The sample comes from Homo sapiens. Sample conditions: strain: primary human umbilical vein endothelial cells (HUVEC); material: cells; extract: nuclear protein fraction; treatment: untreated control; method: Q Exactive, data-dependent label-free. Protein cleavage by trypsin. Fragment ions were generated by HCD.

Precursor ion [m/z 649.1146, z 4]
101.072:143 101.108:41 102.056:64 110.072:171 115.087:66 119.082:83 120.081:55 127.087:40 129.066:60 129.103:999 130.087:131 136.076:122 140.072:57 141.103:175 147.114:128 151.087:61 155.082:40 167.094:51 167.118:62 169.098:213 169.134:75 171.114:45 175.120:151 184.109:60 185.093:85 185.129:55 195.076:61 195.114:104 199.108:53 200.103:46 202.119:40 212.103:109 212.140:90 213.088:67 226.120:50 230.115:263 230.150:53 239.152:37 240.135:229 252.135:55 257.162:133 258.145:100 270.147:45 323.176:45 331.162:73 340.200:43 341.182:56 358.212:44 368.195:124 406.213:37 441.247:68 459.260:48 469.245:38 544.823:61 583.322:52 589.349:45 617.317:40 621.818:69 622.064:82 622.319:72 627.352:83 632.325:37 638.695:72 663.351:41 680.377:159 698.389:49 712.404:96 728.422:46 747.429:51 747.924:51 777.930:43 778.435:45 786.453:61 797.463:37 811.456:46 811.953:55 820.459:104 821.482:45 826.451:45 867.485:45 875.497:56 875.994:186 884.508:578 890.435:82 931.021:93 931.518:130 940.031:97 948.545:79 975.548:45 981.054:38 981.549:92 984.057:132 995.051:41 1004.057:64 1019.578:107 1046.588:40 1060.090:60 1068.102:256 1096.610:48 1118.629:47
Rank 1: KTQTPAAQPVPRPVSQARPPPNQK 99%
Mods: none | Intensity explained: 55% | Bond coverage: 12 of 23 | Organism: Homo sapiens
Fragment ions: 129.103 y1-H2O+, 884.508 y16++, 1068.102 y20++, 240.135 int PAA, 875.994 y16-NH3++, 680.377 y6+, 101.072 Imm-Q, 257.162 y2-H2O+, 984.057 y18++, 130.087 y1-NH3+, 147.114 y1+, 368.195 int PAAQ, 1019.578 y19++, 195.114 y3++, 258.145 y2-NH3+, 940.031 y17-NH3++, 712.404 y20+++, 212.140 b2-H2O+, 627.352 b6+, 948.545 y17++, 331.162 int TQT, 638.695 b18+++, 441.247 b4-H2O+, 786.453 y14++, 341.182 b3-NH3+, 875.497 y16-H2O++, 230.150 b2+, 583.322 y5+, 698.389 b7+, 459.260 b4+, 1118.629 y21++, 778.435 y14-NH3++ iso1, 270.147 b5-NH3++, 826.451 b8+, 975.548 y18-NH3++, 358.212 b3+, 777.930 y14-NH3++, 340.200 b3-H2O+, 101.108 a1+, 663.351 y6-NH3+, 469.245 y4-NH3+, 406.213 int PPPN